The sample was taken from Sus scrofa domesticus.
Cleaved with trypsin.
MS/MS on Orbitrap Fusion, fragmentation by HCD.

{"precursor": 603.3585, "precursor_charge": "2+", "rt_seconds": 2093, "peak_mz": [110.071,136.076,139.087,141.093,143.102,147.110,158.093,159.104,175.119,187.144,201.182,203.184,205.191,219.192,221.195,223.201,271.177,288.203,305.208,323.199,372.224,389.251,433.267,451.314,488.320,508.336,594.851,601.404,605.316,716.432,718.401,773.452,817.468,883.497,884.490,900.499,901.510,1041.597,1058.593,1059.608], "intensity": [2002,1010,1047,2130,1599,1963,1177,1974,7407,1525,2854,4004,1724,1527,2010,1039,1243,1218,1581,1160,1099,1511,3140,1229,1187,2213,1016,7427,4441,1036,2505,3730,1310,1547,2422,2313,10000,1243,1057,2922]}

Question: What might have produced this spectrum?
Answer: [iTRAQ8plex]-QGDLVTIR
Estimated confidence: 99%
Other contenders: none

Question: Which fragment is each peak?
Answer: 158.093 y1-NH3; 175.119 y1; 271.177 y2-NH3; 288.203 y2; 372.224 y3-NH3; 389.251 y3; 433.267 b1; 488.320 y4; 594.851 precursor-NH3 2+; 601.404 y5; 605.316 b3; 716.432 y6; 718.401 b4; 773.452 y7; 817.468 b5

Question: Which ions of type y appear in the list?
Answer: y1, y2, y3, y4, y5, y6 and y7.